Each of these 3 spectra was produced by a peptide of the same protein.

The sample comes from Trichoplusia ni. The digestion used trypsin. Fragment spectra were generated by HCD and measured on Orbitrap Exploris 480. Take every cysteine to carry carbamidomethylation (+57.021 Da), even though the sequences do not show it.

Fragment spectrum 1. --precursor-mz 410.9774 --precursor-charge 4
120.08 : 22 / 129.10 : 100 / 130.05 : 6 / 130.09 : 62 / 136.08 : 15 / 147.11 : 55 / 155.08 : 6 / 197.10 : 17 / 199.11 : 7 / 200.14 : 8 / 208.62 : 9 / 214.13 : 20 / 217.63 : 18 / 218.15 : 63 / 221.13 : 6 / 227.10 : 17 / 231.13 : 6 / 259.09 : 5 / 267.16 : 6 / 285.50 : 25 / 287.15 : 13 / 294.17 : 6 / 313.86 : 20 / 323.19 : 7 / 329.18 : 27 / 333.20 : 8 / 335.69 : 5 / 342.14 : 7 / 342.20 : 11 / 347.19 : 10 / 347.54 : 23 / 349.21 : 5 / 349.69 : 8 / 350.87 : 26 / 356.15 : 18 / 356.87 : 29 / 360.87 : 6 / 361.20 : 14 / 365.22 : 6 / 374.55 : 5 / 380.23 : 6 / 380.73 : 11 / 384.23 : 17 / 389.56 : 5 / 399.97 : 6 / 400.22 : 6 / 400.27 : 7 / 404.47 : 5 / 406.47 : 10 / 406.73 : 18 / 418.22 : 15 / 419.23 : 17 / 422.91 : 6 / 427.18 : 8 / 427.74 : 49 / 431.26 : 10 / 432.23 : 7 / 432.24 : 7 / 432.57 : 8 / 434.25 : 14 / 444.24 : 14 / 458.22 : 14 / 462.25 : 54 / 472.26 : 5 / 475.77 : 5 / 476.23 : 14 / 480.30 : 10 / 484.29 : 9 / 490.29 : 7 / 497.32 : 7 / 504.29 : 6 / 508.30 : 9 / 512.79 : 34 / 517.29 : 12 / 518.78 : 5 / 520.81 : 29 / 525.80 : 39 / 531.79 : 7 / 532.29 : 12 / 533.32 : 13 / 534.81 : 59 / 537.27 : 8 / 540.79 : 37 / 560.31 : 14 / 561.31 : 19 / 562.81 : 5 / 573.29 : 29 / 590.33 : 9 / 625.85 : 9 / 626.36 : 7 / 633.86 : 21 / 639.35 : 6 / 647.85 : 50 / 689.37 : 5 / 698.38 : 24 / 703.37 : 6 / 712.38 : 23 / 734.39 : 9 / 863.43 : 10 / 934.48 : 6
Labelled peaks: imm. F at 120.08 | y1-H2O at 129.10 | y1-NH3 at 130.09 | y1 at 147.11 | b2-NH3 at 197.10 | internal TP at 199.11 | y2-H2O at 200.14 | b2 at 214.13 | y2 at 218.15 | internal PE at 227.10 | internal EE at 259.09 | b7(3+) at 285.50 | y5(2+) at 287.15 | internal HR at 294.17 | b8(3+) at 323.19 | y3-H2O at 329.18 | a3 at 333.20 | y3 at 347.19 | b6(2+) at 349.69 | internal PEE at 356.15 | b9(3+) at 356.87 | y9(3+) at 360.87 | b3 at 361.20 | precursor-H2O(4+) at 406.47 | precursor-H2O(4+)+i at 406.73 | b7-NH3(2+) at 419.23 | internal PEEA at 427.18 | b7(2+) at 427.74 | b11(3+) at 432.24 | b11(3+)+i at 432.57 | a4 at 434.25 | b4-H2O at 444.24 | y4-H2O at 458.22 | b4 at 462.25 | y8(2+) at 472.26 | b8-NH3(2+) at 475.77 | y4 at 476.23 | b8(2+) at 484.29 | internal HRIT at 508.30 | b9-H2O(2+) at 525.80 | y9-H2O(2+) at 531.79 | y9-NH3(2+) at 532.29 | a5 at 533.32 | b9(2+) at 534.81 | y9(2+) at 540.79 | b5 at 561.31 | y5 at 573.29 | y10(2+) at 590.33 | b11(2+) at 647.85 | b6 at 698.38 | b12-H2O(2+) at 703.37 | b12(2+) at 712.38
Call: GRFTVHRITPEEAK
Assignment confidence: almost certain, 99%

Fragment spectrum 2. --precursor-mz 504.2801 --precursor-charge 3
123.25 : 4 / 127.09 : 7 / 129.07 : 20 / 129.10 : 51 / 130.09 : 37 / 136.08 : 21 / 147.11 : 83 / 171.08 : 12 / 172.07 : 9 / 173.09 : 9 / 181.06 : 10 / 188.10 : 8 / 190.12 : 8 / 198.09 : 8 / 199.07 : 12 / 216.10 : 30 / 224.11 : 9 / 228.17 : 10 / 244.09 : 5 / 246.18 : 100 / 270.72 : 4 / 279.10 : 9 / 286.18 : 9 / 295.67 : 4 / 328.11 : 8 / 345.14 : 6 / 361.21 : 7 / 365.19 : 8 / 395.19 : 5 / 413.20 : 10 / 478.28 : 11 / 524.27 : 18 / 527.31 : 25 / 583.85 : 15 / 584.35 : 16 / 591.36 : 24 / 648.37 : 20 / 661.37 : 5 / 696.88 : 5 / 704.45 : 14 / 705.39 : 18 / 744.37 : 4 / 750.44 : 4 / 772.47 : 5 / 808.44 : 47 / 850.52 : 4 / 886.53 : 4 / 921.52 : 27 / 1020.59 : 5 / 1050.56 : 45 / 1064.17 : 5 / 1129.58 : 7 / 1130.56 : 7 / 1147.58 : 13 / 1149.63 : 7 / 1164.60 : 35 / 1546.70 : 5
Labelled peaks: y1-H2O at 129.10 | y1-NH3 at 130.09 | imm. Y at 136.08 | y1 at 147.11 | a2 at 188.10 | b2-H2O at 198.09 | b2-NH3 at 199.07 | b2 at 216.10 | y2-H2O at 228.17 | internal NE at 244.09 | y2 at 246.18 | internal YD at 279.10 | b3-NH3 at 328.11 | b3 at 345.14 | y3 at 361.21 | y4 at 524.27 | y8(2+) at 527.31 | y9(2+) at 583.85 | y9(2+)+i at 584.35 | y10(2+) at 648.37 | y11-NH3(2+) at 696.88 | y11(2+) at 705.39 | b6-NH3 at 744.37 | y6 at 750.44
Call: TNELFRLIYDVK
Assignment confidence: almost certain, 99%

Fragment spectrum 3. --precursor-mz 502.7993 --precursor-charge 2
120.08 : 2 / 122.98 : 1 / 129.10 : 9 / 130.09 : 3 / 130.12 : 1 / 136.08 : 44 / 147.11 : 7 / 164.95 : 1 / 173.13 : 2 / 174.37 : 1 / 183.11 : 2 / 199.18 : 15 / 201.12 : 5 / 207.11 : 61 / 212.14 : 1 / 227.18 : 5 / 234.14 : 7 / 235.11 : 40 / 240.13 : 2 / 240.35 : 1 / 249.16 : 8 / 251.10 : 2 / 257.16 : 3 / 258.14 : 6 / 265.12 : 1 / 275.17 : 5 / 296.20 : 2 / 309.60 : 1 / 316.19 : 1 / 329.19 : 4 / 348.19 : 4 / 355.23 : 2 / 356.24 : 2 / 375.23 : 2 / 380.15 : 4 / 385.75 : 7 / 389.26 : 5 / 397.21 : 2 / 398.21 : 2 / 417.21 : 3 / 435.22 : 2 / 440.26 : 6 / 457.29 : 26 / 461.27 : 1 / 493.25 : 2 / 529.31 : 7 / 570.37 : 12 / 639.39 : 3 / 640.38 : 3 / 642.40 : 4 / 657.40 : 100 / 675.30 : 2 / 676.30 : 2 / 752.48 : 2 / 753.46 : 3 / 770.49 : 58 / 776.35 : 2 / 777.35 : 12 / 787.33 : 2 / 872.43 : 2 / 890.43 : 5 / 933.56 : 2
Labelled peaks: y1-H2O at 129.10 | y1-NH3 at 130.09 | imm. Y at 136.08 | y1 at 147.11 | internal IS-CO at 173.13 | internal IS-H2O at 183.11 | internal IS at 201.12 | a2 at 207.11 | b2 at 235.11 | b3 at 348.19 | y7(2+) at 385.75 | b4-H2O at 417.21 | b4 at 435.22 | y4-NH3 at 440.26 | y4 at 457.29 | y5 at 570.37 | y6-H2O at 639.39 | y6-NH3 at 640.38 | y6 at 657.40 | y7-H2O at 752.48 | y7-NH3 at 753.46 | y7 at 770.49 | y8 at 933.56
Call: AYISLPRGK
Assignment confidence: almost certain, 99%

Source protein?
40S ribosomal protein S4 (LOC113495374, A0A7E5VNH5).

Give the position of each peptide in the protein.
TNELFRLIYDVK (95-106), GRFTVHRITPEEAK (107-120), AYISLPRGK (234-242).

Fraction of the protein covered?
13%, that is 35 of 263 residues.